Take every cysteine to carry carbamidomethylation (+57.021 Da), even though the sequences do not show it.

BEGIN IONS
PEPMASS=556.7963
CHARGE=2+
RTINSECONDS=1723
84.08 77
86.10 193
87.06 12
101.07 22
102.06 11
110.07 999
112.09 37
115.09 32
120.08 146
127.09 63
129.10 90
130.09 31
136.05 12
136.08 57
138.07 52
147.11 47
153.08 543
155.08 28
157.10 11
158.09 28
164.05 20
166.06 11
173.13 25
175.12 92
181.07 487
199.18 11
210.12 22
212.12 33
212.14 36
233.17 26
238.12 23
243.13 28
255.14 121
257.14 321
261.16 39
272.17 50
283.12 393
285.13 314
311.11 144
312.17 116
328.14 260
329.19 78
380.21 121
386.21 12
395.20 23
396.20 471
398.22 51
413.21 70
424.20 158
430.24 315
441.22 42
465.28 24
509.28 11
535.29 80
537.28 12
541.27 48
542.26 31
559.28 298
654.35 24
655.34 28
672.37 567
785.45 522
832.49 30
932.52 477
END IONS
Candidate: (carb)-HFLIETGPR
Probability correct: 0.99
PTMs: carbamylation on the N-terminus | Share of listed intensity explained: 67% | Bond coverage: 8 of 8 | From protein: Tensin-1 (TNS1, Q9HBL0) | Species: Homo sapiens | Residues whose order the peaks leave open: none
Ion assignments: {"Imm-L/I": 86.10, "Imm-E": 102.06, "Imm-H": 110.07, "Imm-R-NH3": 112.09, "Imm-F": 120.08, "GP-CO internal": 127.09, "a1": 153.08, "GP internal": 155.08, "y1-NH3": 158.09, "y1": 175.12, "b1": 181.07, "FL-CO internal": 233.17, "IE internal": 243.13, "y2-NH3": 255.14, "FL internal": 261.16, "y2": 272.17, "y3-NH3": 312.17, "b2": 328.14, "y3": 329.19, "y4-NH3": 413.21, "y4": 430.24, "b3": 441.22, "y5-H2O": 541.27, "y5": 559.28, "y6-H2O": 654.35, "y6-NH3": 655.34, "y6": 672.37, "y7": 785.45, "y8": 932.52}

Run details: The sample originates from Homo sapiens. The sample: material: lung tissue; clinical group: adjacent non-tumor lung; method: label-free LC-MS/MS, Q Exactive, basic reversed-phase fractionation; fraction: bRPLC fraction 04. Enzymatic digestion was performed using trypsin. Frag. method: HCD.